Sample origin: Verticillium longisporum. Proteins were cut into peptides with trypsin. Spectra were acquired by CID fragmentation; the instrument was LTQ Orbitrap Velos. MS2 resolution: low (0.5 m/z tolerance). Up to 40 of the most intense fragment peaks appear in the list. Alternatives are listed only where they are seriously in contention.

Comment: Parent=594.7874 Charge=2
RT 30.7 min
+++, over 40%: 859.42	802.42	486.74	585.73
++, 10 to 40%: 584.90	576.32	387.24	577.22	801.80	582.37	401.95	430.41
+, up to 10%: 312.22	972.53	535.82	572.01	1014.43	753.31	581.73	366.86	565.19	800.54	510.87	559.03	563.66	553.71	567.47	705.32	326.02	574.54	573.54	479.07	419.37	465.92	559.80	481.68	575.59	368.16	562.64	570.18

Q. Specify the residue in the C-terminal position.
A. R, that is, arginine.

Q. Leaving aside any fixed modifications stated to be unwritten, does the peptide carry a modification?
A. None to report.

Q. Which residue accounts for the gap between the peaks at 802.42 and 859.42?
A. The match is glycine (G): gap 57.00, residue mass 57.02.

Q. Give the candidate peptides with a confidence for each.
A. DTLGPNGDMIR
Estimated confidence: 99%

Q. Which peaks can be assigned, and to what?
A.
312.22: b3-H2O+
387.24: b4+
401.95: y7++
419.37: y3+
430.41: y8++
486.74: y9++
585.73: parent-H2O++
705.32: y6+
753.31: b8-NH3+
802.42: y7+
859.42: y8+
972.53: y9+
1014.43: b10+

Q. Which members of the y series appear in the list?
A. y3, y6, y7, y8 and y9.